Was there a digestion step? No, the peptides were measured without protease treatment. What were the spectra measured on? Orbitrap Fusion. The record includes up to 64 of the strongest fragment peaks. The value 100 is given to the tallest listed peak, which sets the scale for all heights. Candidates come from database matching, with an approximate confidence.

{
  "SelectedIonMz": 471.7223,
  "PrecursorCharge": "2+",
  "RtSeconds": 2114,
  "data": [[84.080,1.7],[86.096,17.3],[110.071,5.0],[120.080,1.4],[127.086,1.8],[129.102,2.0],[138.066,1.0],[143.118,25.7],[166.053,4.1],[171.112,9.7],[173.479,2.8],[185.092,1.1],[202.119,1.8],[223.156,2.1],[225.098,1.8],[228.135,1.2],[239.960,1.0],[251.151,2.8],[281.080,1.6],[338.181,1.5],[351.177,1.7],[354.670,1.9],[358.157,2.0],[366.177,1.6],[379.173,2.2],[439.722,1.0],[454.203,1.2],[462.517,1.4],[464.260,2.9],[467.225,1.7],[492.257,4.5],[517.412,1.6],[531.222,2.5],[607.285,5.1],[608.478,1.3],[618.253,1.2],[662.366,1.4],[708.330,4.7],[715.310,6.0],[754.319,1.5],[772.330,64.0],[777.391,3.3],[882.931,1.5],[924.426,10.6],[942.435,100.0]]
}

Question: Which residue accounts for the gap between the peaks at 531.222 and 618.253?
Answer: gap=87.031; residue=serine (S); residue mass=87.032

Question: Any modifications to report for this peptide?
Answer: Yes. To report: oxidation on M9.

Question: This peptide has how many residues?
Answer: A total of 9 residues.

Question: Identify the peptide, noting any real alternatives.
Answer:
1. GLGPSHLDM[+15.9949] - 99%

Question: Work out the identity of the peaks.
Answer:
- 166.053: y1
- 281.080: y2
- 531.222: y4
- 618.253: y5
- 715.310: y6
- 358.157: y6++
- 772.330: y7
- 171.112: b2
- 228.135: b3
- 662.366: b7
- 777.391: b8
- 467.225: y4-CH4SO
- 708.330: y7-CH4SO
- 754.319: y7-H2O
- 143.118: a2
- 439.722: precursor-CH4SO++
- 942.435: precursor
- 185.092: int PS
- 223.156: int HL-CO
- 225.098: int SH
- 251.151: int HL
- 338.181: int SHL
- 366.177: int HLD
- 379.173: int GPSH
- 86.096: immonium L/I
- 110.071: immonium H

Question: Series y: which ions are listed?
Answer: y1, y2, y4, y5, y6 and y7.

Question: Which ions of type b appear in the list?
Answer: b2, b3, b7 and b8.